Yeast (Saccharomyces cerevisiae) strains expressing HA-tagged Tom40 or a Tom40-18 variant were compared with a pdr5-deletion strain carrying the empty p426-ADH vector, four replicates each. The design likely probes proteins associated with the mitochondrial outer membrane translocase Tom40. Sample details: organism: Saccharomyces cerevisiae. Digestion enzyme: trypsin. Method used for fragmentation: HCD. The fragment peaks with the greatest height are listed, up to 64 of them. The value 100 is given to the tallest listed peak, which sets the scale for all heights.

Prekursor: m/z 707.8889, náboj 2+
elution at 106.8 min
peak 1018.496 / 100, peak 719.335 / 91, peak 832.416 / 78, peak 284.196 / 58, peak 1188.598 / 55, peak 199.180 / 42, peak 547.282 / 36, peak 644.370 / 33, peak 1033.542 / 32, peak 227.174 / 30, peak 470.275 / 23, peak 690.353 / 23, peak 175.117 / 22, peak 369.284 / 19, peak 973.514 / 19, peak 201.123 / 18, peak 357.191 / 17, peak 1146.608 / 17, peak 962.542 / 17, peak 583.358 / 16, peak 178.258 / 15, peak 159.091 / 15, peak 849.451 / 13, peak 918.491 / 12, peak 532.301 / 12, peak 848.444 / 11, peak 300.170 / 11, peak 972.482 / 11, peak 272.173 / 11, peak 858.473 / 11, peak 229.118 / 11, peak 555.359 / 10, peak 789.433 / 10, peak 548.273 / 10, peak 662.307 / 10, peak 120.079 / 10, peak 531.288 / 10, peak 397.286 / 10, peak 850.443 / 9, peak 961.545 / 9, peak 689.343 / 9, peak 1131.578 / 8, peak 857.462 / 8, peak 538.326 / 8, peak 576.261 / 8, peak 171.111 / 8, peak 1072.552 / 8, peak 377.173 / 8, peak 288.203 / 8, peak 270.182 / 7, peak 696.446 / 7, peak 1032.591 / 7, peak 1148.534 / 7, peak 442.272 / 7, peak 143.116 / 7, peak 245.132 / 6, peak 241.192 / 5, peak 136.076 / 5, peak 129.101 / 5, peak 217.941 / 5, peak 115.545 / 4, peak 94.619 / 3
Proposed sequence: LLGLWIGDGLSDR
Confidence: high
Could also be: -
Mods: none | Formula: C64H103N17O19 | Theoretical neutral mass: 1413.7616 Da | Error: +1.2 ppm | Matched intensity: 63% | Bonds covered: 9 of 12 | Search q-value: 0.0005 | Precursor neutral mass: 1413.763 Da | Peptide ends: one end was not made by the enzyme | Stretches of unproven order: G9-L10, S11-D12
Fragment assignments: y1 at 175.117, y3 at 377.173, y5 at 547.282, y6 at 662.307, y7 at 719.335, y8 at 832.416, y9 at 1018.496, y10 at 1131.578, y11 at 1188.598, b2 at 227.174, b3 at 284.196, b4 at 397.286, b5 at 583.358, b6 at 696.446, a2 at 199.180, a4 at 369.284, internal LG-CO at 143.116, internal LG at 171.111, internal LS at 201.123, internal LW-CO at 272.173, internal LW at 300.170, internal GLW at 357.191, internal LGLW at 470.275, imm. W at 159.091